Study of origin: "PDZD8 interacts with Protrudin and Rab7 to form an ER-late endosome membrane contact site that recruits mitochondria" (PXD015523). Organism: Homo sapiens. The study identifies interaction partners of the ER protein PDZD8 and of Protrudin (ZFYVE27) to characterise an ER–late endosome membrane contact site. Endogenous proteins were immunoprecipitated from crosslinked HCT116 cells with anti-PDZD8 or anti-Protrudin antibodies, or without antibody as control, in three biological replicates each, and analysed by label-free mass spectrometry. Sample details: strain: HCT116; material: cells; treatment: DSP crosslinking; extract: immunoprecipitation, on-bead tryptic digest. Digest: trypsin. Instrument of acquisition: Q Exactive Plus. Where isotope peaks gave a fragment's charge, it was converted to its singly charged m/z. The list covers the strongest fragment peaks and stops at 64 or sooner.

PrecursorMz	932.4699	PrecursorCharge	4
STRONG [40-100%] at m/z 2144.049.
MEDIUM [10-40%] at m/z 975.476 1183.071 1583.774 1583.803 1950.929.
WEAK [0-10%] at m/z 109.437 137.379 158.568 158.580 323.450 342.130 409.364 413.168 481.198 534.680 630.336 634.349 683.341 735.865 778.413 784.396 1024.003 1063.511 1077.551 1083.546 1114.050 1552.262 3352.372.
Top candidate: SSWLMTSKPSALAQETSLGAPEPLSGEQLVGSPQDK
P(correct): 60%
Observed mass: 3725.850 Da
Peak assignments:
m/z 1583.803: y15
m/z 1024.003: b20^2
m/z 2144.049: b21
m/z 1083.546: y10-NH3
m/z 735.865: b14-H2O^2